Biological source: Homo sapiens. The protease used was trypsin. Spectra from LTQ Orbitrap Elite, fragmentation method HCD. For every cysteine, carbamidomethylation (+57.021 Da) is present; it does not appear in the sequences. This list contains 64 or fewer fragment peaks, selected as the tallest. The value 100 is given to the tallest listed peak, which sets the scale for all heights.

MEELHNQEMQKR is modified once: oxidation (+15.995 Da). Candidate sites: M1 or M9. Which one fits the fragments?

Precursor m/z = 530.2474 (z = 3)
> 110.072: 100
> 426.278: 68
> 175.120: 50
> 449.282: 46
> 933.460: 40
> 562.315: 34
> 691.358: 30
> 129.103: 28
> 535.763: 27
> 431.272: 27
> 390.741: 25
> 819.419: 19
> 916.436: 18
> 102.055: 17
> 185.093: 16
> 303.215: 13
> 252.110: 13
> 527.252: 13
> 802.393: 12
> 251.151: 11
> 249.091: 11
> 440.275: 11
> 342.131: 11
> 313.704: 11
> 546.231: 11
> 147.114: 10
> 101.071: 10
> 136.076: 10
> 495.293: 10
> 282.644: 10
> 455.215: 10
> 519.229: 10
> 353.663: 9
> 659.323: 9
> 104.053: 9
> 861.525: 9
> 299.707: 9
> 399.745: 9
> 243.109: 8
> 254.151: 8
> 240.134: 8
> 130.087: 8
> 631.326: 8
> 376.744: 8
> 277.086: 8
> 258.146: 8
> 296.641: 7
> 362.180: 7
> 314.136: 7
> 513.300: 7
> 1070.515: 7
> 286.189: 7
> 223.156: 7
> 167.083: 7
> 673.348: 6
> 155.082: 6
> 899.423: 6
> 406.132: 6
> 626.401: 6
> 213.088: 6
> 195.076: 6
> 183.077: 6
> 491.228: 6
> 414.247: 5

M1 is the modified position, so the peptide reads M[Oxidation]EELHNQEMQKR. y4 at 562.315, y5 at 691.358 and y7 at 933.460 will fit M1 but will not fit M9.

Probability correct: 99%
Matched peaks: immonium Q at 101.071; immonium E at 102.055; immonium M at 104.053; immonium H at 110.072; y1 at 175.120; b2-CH4SO at 213.088; internal LH-CO at 223.156; internal NQ at 243.109; a2 at 249.091; internal LH at 251.151; internal HN at 252.110; b2 at 277.086; y2-NH3 at 286.189; y2 at 303.215; b3-CH4SO at 342.131; b3 at 406.132; y3-NH3 at 414.247; y3 at 431.272; b4-CH4SO at 455.215; y8-NH3++ at 527.252; y8++ at 535.763; y4 at 562.315; y5-H2O at 673.348; y5 at 691.358; y6-NH3 at 802.393; y6 at 819.419; y7-NH3 at 916.436; y7 at 933.460; y8 at 1070.515